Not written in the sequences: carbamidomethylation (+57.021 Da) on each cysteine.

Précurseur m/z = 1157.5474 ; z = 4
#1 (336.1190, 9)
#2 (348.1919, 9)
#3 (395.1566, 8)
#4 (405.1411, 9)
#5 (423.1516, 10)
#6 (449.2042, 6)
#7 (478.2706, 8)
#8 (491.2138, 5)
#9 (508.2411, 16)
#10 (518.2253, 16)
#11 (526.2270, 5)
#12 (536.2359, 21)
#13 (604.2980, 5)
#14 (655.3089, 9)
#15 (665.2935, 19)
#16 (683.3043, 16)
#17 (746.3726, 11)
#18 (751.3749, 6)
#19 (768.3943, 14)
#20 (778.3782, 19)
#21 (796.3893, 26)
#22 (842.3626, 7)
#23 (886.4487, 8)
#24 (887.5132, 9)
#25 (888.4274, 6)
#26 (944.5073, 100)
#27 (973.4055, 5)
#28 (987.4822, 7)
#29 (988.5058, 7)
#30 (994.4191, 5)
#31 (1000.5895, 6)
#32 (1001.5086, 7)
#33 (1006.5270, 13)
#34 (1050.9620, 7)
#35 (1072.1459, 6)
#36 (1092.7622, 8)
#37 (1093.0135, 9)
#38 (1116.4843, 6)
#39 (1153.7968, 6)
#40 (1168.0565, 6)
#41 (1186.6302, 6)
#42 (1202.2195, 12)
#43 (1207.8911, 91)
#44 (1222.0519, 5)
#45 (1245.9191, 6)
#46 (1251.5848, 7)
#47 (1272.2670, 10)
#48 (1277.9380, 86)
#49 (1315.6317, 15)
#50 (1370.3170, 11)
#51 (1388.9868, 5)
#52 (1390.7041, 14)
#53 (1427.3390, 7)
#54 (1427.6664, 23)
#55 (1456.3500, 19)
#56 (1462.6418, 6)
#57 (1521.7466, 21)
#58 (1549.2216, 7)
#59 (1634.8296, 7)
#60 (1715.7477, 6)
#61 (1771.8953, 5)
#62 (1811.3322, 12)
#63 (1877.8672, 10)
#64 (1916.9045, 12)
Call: FLSN[+0.9840]GYIPIPGQQDKDNFQETMEAMHIMGFSHEEILSMLK
Confidence in the match: 90%
Chemical formula: C205H312N50O64S4 | Theoretical neutral mass: 4626.1579 Da | Error: +0.6 ppm | Intensity explained: 67% | Backbone bonds with an ion: 13 of 39 | From protein: Myosin-10 (MYH10, P35580) | Organism: Homo sapiens | Neutral mass: 4626.160 Da | Order not fixed by the main ion series: F1-L2, G5-Y6, P8-I9, P10-E20, T21-E23, A24-M25, G29-L36, S37-K40
Matched peaks: 336.1190 [N[+0.9840]GY internal], 348.1919 [b3], 423.1516 [SN[+0.9840]GY internal], 449.2042 [N[+0.9840]GYI internal], 478.2706 [y4], 526.2270 [PGQQD internal], 655.3089 [a6], 665.2935 [b6-H2O], 683.3043 [b6], 768.3943 [a7], 778.3782 [b7-H2O], 796.3893 [b7], 886.4487 [y15(2+)], 944.5073 [y8-H2O], 987.4822 [y17(2+)], 1006.5270 [b9], 1168.0565 [y20(2+)], 1207.8911 [y31(3+)], 1277.9380 [y33(3+)], 1315.6317 [y34(3+)], 1388.9868 [y36(3+)], 1390.7041 [y12], 1427.3390 [y37(3+)], 1427.6664 [y37(3+) M+1], 1456.3500 [y38(3+)], 1521.7466 [y13], 1634.8296 [y14], 1771.8953 [y15], 1811.3322 [y31(2+)]

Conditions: Sample organism: Homo sapiens. Sample conditions: strain: HEK293T; material: cells; treatment: MAGED2 wild type bait; genotype: MAGED2 wild type. The peptides result from digestion with trypsin. The method of fragmentation was HCD.